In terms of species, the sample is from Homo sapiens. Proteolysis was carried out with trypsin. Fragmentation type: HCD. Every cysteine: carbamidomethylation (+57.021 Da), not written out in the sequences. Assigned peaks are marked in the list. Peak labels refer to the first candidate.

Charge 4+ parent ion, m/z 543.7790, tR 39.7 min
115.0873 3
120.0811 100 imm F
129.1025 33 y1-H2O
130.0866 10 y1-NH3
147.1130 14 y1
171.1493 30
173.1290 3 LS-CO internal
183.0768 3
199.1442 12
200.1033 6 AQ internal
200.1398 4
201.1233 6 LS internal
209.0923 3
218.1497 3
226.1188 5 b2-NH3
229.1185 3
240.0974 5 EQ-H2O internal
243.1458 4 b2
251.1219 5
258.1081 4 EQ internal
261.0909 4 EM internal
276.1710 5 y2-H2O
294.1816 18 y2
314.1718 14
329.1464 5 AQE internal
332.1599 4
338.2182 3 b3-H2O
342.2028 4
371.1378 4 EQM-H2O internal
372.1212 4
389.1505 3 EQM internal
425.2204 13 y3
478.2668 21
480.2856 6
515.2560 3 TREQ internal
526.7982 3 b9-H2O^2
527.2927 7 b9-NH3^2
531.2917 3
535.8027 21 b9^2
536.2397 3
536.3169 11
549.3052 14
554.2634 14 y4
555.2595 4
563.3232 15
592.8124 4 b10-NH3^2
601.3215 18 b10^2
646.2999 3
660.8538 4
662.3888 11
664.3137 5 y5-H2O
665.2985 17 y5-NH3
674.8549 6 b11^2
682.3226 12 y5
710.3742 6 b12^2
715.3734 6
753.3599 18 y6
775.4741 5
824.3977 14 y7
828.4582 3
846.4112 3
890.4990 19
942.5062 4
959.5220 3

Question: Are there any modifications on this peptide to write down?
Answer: No, none.

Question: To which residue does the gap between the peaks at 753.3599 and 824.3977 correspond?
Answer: Subtraction gives 71.0378, which matches the residue mass of alanine (A) (71.0371).

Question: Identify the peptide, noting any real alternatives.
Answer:
  KNLSLTREQMFAAQEMFK (confidence 99%)

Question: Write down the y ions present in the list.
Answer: y1, y2, y3, y4, y5, y6 and y7.

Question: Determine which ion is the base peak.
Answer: The signal at m/z 120.0811 corresponds to imm F, namely the immonium ion of phenylalanine.